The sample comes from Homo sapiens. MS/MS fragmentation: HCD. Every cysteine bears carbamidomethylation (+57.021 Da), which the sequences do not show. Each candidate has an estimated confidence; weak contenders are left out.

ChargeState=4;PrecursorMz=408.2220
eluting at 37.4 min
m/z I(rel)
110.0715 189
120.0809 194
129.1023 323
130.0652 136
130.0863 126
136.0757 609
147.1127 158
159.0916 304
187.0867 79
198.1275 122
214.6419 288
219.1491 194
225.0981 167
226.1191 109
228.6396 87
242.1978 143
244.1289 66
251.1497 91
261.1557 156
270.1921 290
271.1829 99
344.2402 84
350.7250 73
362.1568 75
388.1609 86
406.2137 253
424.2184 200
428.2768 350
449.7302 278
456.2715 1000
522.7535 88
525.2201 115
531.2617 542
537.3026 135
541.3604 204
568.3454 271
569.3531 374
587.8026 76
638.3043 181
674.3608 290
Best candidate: RLWIYSHHIYNK
P(correct): 0.99
PTMs: none
Chemical formula: C78H112N22O17
Calculated mass: 1628.8576 Da
Mass error: +0.8 ppm
Share of listed intensity explained: 79%
Bonds covered: 10 of 11
From protein: RWD domain-containing protein 2B (RWDD2B, P57060)
Location: 189-200
Protein's organism: Homo sapiens
Matched peaks: 110.0715 (immonium H), 129.1023 (y1-H2O), 130.0863 (y1-NH3), 136.0757 (immonium Y), 147.1127 (y1), 159.0916 (immonium W), 225.0981 (internal SH), 228.6396 (b3²⁺), 242.1978 (a2), 244.1289 (y2-NH3), 251.1497 (internal HI), 261.1557 (y2), 270.1921 (b2), 362.1568 (internal SHH), 388.1609 (internal YSH), 406.2137 (y6²⁺), 424.2184 (y3), 428.2768 (a3), 449.7302 (y7²⁺), 456.2715 (b3), 522.7535 (y8-NH3²⁺), 525.2201 (internal YSHH), 531.2617 (y8²⁺), 537.3026 (y4), 541.3604 (a4), 569.3531 (b4), 587.8026 (y9²⁺), 674.3608 (y5)